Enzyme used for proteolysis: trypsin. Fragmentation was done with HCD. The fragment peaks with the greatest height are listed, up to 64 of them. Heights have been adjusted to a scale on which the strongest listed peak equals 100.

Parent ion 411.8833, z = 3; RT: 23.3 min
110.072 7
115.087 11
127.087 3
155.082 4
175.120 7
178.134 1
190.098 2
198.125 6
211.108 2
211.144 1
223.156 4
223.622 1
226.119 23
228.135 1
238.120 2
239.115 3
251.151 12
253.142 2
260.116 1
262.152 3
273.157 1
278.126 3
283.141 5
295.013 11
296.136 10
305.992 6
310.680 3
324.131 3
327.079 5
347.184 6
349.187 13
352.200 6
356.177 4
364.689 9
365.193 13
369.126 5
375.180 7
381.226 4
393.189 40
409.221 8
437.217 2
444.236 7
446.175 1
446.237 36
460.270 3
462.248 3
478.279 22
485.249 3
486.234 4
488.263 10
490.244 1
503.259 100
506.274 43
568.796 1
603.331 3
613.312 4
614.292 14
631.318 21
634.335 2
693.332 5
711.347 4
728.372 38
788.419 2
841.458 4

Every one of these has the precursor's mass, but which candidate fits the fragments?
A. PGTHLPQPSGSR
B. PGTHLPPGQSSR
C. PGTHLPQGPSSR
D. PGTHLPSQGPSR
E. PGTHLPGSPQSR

Choose C, PGTHLPQGPSSR.

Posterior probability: 99%
Peak identities: 110.072 = imm H, 127.087 = a2, 155.082 = b2, 175.120 = y1, 198.125 = internal PQ-CO, 211.144 = internal LP, 223.156 = internal HL-CO, 223.622 = y4^2, 226.119 = internal PQ, 228.135 = a3, 238.120 = b3-H2O, 239.115 = internal TH, 251.151 = internal HL, 262.152 = y2, 278.126 = internal GTH-H2O, 283.141 = internal PQG, 296.136 = internal GTH, 349.187 = y3, 352.200 = internal THL, 356.177 = y7-NH3^2, 364.689 = y7^2, 365.193 = a4, 375.180 = b4-H2O, 393.189 = b4, 409.221 = internal GTHL, 446.237 = y4, 478.279 = a5, 485.249 = y5-H2O, 486.234 = y5-NH3, 488.263 = b5-H2O, 503.259 = y5, 506.274 = b5, 568.796 = y11^2, 603.331 = b6, 613.312 = y6-H2O, 614.292 = y6-NH3, 631.318 = y6, 711.347 = y7-NH3, 728.372 = y7, 841.458 = y8